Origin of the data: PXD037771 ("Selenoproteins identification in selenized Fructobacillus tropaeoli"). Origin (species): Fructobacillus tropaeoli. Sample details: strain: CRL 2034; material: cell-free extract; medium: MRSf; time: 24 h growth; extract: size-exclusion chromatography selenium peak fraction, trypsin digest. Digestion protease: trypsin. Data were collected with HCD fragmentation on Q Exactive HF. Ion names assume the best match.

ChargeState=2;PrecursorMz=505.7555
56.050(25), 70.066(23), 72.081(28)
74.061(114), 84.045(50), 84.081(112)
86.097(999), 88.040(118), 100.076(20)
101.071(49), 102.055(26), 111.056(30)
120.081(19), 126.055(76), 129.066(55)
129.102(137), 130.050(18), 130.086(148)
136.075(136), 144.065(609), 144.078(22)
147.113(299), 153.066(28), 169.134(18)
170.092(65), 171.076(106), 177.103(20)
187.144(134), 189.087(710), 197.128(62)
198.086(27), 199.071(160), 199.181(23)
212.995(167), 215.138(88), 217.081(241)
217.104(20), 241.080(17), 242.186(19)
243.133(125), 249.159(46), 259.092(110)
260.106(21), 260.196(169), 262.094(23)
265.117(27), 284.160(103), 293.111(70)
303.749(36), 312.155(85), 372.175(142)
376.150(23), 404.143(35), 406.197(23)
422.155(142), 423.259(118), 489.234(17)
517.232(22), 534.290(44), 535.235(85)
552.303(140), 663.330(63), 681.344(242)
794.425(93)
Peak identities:
y1 +K	147.113
y2 +I	260.196
y3 +Y	423.259
y4 +E	552.303
y5 +E	681.344
y6 +L	794.425
b2 +DT	217.081
y1-H2O	129.102
y1-NH3	130.086
y2-H2O	242.186
y4-H2O	534.290
y5-H2O	663.330
b2-H2O	199.071
b3-H2O	312.155
a1	88.040
a2	189.087
internal TL-CO	187.144
internal TL-H2O	197.128
internal TL	215.138
internal EE-H2O	241.080
internal LE	243.133
internal EE	259.092
internal EY-CO	265.117
internal EY	293.111
internal LEE	372.175
internal EEY-H2O	404.143
internal EYI	406.197
internal EEY	422.155
internal LEEY	535.235
imm(T)	74.061
imm(E-H2O)	84.045
imm(K-NH3)	84.081
imm(L/I)	86.097
imm(E)	102.055
imm(Y)	136.075
Interpretation: DTLEEYIK
Assignment confidence: 99%
Modifications: none | Formula: C45H71N9O17 | Calculated mass: 1009.4968 Da | Precursor mass error: -0.3 ppm | Intensity explained: 75% | Bond coverage: 6 of 7 | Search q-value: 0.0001 | From protein: Diadenylate cyclase (dacA, A0A3F3H005) | Neutral mass: 1009.496 Da